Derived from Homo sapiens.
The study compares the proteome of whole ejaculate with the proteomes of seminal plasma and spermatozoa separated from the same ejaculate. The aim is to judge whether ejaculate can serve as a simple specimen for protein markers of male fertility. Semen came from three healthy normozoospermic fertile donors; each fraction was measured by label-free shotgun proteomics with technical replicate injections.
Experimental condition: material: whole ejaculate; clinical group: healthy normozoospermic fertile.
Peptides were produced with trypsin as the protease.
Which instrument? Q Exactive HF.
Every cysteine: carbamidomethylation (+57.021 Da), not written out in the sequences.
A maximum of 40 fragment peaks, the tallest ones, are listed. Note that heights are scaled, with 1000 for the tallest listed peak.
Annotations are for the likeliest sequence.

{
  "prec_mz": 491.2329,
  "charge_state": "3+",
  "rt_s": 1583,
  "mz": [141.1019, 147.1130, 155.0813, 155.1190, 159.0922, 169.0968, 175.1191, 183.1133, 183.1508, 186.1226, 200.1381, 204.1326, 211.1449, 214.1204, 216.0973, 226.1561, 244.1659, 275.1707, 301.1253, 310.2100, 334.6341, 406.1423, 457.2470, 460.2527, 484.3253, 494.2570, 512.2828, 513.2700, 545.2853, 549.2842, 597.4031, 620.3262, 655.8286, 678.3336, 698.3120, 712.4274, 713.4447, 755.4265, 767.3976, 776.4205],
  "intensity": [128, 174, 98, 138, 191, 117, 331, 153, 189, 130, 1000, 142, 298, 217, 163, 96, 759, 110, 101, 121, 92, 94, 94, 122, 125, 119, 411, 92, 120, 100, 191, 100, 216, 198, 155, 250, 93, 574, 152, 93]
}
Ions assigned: 155.08 [b(2)] | 175.12 [y(1)] | 406.14 [b(8)^2] | 457.25 [y(7)^2] | 597.40 [y(5)-64] | 712.43 [y(6)-64] | 776.42 [y(6)]
Putative IDs: {"PGDDSSHDLM[Oxidation]LLR": "70%"}